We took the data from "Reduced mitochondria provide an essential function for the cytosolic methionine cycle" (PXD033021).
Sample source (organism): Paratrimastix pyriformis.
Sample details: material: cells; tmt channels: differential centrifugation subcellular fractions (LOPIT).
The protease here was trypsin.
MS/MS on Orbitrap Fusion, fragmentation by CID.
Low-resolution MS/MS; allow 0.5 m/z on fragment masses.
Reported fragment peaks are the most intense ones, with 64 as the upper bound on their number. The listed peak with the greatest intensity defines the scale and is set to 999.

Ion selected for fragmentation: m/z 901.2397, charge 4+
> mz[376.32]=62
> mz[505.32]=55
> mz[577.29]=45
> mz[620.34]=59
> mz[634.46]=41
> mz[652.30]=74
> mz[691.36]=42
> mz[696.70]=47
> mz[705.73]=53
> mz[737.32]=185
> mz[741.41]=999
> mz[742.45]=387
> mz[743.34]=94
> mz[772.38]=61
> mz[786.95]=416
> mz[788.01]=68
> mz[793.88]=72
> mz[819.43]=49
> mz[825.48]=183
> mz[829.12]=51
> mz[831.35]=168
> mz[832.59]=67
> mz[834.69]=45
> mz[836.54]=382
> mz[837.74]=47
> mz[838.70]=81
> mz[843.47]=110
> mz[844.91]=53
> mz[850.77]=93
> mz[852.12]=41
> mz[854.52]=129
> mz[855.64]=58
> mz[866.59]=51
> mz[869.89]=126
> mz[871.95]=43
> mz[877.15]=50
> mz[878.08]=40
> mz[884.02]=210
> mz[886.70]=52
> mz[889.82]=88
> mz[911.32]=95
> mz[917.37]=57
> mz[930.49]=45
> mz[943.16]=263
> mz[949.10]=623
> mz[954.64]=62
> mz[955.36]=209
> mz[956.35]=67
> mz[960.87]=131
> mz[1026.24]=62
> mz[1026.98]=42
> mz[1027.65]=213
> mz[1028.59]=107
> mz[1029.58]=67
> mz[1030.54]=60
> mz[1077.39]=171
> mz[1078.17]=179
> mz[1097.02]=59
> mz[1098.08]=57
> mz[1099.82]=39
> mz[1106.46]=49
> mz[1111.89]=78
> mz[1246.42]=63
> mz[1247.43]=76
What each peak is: 741.41 = y7, 854.52 = y8 +I, 955.36 = y9 +T, 889.82 = y18^2, 866.59 = b6, 1077.39 = b18^2, 836.54 = y8-H2O, 742.45 = y7 isotope, 855.64 = y8 isotope, 956.35 = y9 isotope
Candidates:
  [TMT6plex]-IVIDPVSQASSTYM[Oxidation]SLNTGPAIGVTIPTPSALR - 90%
Modified residues: a TMT 6/10/11-plex tag on the N-terminus and oxidation on M14 | Mass error: +0.6 ppm | Explained intensity: 32% | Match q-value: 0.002 | Source protein: Uncharacterized protein (PAPYR_8355, A0ABQ8UFD2) | Organism: Paratrimastix pyriformis | Observed mass: 3600.930 Da | Residues the ladder does not order: I1-V6, S7-S15, L16-T18, G19-V24, P27-R33